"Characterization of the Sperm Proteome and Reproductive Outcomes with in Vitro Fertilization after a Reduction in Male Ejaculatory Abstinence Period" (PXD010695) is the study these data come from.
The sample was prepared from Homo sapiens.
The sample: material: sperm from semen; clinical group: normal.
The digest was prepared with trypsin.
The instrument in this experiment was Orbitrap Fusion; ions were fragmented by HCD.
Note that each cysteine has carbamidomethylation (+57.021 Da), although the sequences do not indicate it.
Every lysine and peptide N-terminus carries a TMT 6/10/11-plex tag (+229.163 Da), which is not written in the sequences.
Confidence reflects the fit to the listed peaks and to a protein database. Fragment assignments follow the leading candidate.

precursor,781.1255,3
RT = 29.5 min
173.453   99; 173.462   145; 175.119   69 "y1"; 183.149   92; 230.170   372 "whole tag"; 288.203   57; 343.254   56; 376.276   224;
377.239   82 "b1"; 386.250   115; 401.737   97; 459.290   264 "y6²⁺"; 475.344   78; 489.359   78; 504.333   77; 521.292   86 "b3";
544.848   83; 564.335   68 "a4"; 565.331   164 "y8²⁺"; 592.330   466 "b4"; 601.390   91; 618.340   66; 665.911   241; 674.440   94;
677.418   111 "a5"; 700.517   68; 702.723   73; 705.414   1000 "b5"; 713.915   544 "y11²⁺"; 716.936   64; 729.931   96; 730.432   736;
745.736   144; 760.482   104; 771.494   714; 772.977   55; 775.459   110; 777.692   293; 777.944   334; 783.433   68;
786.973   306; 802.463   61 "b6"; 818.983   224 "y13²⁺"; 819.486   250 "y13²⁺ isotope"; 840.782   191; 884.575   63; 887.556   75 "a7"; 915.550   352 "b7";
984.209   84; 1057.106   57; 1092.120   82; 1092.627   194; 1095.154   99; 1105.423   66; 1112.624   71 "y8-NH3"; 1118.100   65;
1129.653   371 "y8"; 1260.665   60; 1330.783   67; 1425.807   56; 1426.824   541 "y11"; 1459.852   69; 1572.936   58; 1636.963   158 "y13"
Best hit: FGSAIPIPSLPDKQVTGR
Estimated confidence: near certain
Alternative assignments: none
Modified residues: only the fixed ones
Chemical formula: C101[13C]8H179N25[15N]2O29
Monoisotopic mass: 2340.3571 Da
Error: -1.0 ppm
Backbone bonds with an ion: 9 of 17
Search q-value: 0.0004
From protein: Sorting nexin-9 (SNX9, Q9Y5X1)
Residues: 301-318
Organism: Homo sapiens
Order not shown by the fragments: G2-S3, P8-L10, P11-D12, K13-G17
Probable co-eluting peptide: LKPQYLEELPGQLK, 3+, precursor 781.81. Ions: y1 = 376.276; y2 = 489.359; y4 = 674.440; b2 = 700.517; y5 = 771.494; y6 = 884.575; b8 = 1459.852; b9 = 1572.936